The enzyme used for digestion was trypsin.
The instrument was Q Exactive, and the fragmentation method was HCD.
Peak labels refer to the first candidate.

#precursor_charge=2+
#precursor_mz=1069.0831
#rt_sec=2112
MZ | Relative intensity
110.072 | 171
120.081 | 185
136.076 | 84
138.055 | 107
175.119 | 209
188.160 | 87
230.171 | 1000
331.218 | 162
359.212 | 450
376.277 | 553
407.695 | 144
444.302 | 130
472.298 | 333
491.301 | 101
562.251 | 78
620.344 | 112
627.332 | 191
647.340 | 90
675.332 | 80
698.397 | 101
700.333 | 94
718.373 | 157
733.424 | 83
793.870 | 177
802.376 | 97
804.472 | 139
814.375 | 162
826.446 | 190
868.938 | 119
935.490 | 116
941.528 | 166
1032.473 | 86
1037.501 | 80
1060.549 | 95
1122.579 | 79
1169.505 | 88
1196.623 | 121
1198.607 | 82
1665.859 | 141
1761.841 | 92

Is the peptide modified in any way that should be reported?
Affirmative: a TMT 6/10/11-plex tag on the N-terminus and a TMT 6/10/11-plex tag on K14.

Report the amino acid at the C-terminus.
Lysine, i.e. K.

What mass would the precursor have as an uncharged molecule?
That works out to 2136.152 Da: (m/z − 1.00728) × 2.

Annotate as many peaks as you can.
376.28 y1 +K[TMT6plex] | 491.30 y2 +D | 620.34 y3 +E | 733.42 y4 +I | 804.47 y5 +A | 941.53 y6 +H | 1198.61 y8 +QE | 1665.86 y12 | 359.21 b1 +[TMT6plex]-E | 472.30 b2 +L | 698.40 b4 +PE | 826.45 b5 +Q | 1196.62 b8 +LQE | 331.22 a1 | 444.30 a2 | 1060.55 precursor-NH3^2+ | 110.07 imm. H | 230.17 cleaved tag

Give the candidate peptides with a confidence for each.
#1 [TMT6plex]-ELPEQLQEHAIEDK[TMT6plex], 99%

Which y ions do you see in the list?
y1, y2, y3, y4, y5, y6, y8 and y12.

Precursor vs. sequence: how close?
The error is +2.2 ppm, given a calculated m/z of 1069.0807.